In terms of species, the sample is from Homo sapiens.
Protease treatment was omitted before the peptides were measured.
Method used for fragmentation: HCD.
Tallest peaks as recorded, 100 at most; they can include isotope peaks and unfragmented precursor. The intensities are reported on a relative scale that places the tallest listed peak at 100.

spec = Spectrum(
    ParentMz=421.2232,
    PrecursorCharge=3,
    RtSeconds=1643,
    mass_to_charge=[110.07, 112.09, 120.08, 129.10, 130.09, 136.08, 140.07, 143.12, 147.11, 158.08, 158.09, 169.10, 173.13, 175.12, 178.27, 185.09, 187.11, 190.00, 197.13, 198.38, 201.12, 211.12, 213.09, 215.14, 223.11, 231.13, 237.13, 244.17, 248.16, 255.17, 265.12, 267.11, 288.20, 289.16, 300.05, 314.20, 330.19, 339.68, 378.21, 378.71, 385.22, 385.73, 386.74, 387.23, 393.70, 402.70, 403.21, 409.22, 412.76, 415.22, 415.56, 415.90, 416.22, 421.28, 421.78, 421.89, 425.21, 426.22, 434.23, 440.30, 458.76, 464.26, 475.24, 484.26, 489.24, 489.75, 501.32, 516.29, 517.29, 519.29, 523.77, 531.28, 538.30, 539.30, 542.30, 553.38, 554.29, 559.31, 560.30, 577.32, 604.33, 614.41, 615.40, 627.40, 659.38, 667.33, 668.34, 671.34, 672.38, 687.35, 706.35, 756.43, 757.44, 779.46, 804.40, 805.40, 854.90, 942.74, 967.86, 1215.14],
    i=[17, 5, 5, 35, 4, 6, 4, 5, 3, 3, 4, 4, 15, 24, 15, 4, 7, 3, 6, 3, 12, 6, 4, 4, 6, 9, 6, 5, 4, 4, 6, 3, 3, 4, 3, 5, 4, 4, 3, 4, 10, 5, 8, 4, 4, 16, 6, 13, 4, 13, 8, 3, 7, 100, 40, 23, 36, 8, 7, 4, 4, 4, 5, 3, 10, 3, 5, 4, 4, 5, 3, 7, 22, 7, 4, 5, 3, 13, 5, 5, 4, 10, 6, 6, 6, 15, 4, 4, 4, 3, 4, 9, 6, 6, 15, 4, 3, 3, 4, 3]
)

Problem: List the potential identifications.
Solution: ETVKHEISYR
Confidence in the match: 0.99
Alternatives: none in contention

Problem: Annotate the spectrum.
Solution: 110.07 -> imm(H), 112.09 -> imm(R-NH3), 136.08 -> imm(Y), 158.09 -> y1-NH3, 175.12 -> y1, 213.09 -> b2-H2O, 289.16 -> b5-H2O^2, 378.21 -> y9^3, 393.70 -> y6-H2O^2, 402.70 -> y6^2, 403.21 -> y6^2 M+1, 415.22 -> parent-H2O^3, 415.56 -> parent-H2O^3 M+1, 425.21 -> y3, 426.22 -> y3 M+1, 516.29 -> y8^2, 538.30 -> y4, 539.30 -> y4 M+1, 577.32 -> b5-H2O, 667.33 -> y5, 706.35 -> b6-H2O, 804.40 -> y6, 805.40 -> y6 M+1